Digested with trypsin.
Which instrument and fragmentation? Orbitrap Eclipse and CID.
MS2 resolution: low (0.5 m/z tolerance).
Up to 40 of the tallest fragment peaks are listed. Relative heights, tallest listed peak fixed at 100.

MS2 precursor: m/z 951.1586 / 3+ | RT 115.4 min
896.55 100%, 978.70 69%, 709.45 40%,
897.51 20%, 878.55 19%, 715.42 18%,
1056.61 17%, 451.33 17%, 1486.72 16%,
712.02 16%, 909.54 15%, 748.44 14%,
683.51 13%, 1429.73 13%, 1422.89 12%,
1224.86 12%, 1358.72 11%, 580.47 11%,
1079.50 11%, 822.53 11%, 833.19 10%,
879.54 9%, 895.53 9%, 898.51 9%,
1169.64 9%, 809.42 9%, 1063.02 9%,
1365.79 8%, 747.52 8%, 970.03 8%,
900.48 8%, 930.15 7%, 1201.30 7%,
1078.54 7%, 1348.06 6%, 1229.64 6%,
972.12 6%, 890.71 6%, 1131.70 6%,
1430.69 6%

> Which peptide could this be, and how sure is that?
1) (+304.21)-QMNMSPPPGNAGPVIM(+15.99)SIEEK(+304.21) | 99%

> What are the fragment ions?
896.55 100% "b5", 978.70 69% "y16++", 709.45 40% "y3",
897.51 20% "b5 isotope", 878.55 19% "b5-H2O", 715.42 18% "b11++",
1056.61 17% "y6", 451.33 17% "y1", 1486.72 16% "b12",
712.02 16% "y10++", 909.54 15% "y5", 748.44 14% "?",
683.51 13% "y9++", 1429.73 13% "b11", 1422.89 12% "y10",
1224.86 12% "?", 1358.72 11% "b10", 580.47 11% "y2",
1079.50 11% "?", 822.53 11% "y4", 833.19 10% "y13++ or b14-H2O++",
879.54 9% "b5-H2O isotope", 895.53 9% "?", 898.51 9% "?",
1169.64 9% "y7", 809.42 9% "b4", 1063.02 9% "b18-H2O++",
1365.79 8% "y9", 747.52 8% "y11++", 970.03 8% "?",
900.48 8% "?", 930.15 7% "y15++", 1201.30 7% "?",
1078.54 7% "y18-H2O++", 1348.06 6% "?", 1229.64 6% "?",
972.12 6% "b16++", 890.71 6% "?", 1131.70 6% "?",
1430.69 6% "b11 isotope"

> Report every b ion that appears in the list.
b4, b5, b10, b11, b12 and b16.

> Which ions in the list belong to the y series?
y1, y2, y3, y4, y5, y6, y7, y9, y10, y11, y15 and y16.

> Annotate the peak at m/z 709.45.
The ion y3 gives the peak at m/z 709.45; it corresponds to the last 3 residues (EEK), charge 1+.

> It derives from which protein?
Polyadenylate-binding protein 2 (PABPN1, Q86U42), residues 146 to 166 (shared; other genes: 1).